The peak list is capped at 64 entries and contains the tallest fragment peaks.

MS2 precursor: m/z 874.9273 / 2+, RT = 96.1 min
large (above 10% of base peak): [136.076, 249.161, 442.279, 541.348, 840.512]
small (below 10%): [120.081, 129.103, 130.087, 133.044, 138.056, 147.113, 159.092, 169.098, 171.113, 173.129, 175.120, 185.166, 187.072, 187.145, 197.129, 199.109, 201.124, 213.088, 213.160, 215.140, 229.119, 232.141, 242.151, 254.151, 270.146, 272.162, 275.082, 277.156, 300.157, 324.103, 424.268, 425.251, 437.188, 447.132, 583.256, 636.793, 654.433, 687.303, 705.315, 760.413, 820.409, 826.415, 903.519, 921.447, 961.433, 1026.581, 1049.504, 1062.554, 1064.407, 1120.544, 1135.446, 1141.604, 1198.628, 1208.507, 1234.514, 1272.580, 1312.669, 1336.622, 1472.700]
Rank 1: LYC[Carbamidomethyl]NGDGEWLVPIGR
Posterior probability: 99%
Next best: -
Mods: carbamidomethylation on C3
Precursor mass error: +2.8 ppm
Matched intensity: 70%
Bonds covered: 11 of 14
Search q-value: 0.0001
Source protein: Ephrin type-B receptor 2 (EPHB2, P29323)
Protein positions: 239-253
Taxon: Homo sapiens
Labelled peaks:
- 133.044: immonium C(cam)
- 136.076: immonium Y
- 159.092: immonium W
- 171.113: int(IG)
- 175.120: y1
- 185.166: int(LV-CO)
- 187.072: int(GE)
- 197.129: int(VP)
- 213.160: int(LV)
- 232.141: y2
- 249.161: a2
- 275.082: int(C[Carbamidomethyl]N)
- 277.156: b2
- 324.103: int(YC[Carbamidomethyl])
- 424.268: y4-H2O
- 425.251: y4-NH3
- 437.188: b3
- 442.279: y4
- 447.132: int(C[Carbamidomethyl]NGD)
- 541.348: y5
- 654.433: y6
- 840.512: y7
- 1026.581: y9
- 1141.604: y10
- 1198.628: y11
- 1208.507: b10
- 1312.669: y12
- 1472.700: y13

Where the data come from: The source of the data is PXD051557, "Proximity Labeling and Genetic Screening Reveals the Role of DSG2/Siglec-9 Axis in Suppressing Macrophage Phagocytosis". The origin of the sample is Homo sapiens. Sample conditions: strain: A375 melanoma cell line; material: cells; extract: streptavidin enrichment of biotinylated proteins. The protease used was trypsin. Instrument used: Q Exactive. Fragmentation used: HCD.